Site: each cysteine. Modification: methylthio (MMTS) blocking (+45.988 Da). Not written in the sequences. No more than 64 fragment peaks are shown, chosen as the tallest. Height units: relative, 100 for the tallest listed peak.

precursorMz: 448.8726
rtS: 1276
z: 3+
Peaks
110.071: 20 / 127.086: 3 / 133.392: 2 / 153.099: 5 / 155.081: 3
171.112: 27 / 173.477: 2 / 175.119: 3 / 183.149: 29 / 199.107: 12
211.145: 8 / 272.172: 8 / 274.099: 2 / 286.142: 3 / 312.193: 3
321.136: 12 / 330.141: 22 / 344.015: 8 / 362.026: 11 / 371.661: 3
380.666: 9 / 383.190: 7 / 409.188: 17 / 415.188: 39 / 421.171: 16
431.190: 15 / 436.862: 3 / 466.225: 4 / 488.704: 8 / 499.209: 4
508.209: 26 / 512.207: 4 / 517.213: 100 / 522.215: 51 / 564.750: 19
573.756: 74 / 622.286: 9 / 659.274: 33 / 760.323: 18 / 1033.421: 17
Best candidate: TPLGDTTHTCPR - firm
Modifications: only the fixed ones; Chemical formula: C54H89N17O19S2; Theoretical neutral mass: 1343.5962 Da; Backbone bonds with an ion: 11 of 11; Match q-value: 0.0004; Species: Homo sapiens; Stretches of unproven order: none
What each peak is: 175.119 (y1), 272.172 (y2), 421.171 (y3), 522.215 (y4), 659.274 (y5), 330.141 (y5(2+)), 760.323 (y6), 380.666 (y6(2+)), 431.190 (y7(2+)), 488.704 (y8(2+)), 1033.421 (y9), 517.213 (y9(2+)), 573.756 (y10(2+)), 622.286 (y11(2+)), 415.188 (y11(3+)), 199.107 (b2), 312.193 (b3), 321.136 (y5-H2O(2+)), 371.661 (y6-H2O(2+)), 508.209 (y9-H2O(2+)), 564.750 (y10-H2O(2+)), 466.225 (b5-H2O), 171.112 (a2), 183.149 (internal-PL-CO), 211.145 (internal-PL), 286.142 (internal-LGD), 383.190 (internal-PLGD), 110.071 (immonium H)

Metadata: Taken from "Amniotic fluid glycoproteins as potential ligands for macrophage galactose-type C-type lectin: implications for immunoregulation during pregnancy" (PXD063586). In terms of species, the sample is from Homo sapiens. Sample details: material: amniotic fluid. The protease here was trypsin. The spectra were recorded on Orbitrap Exploris 480.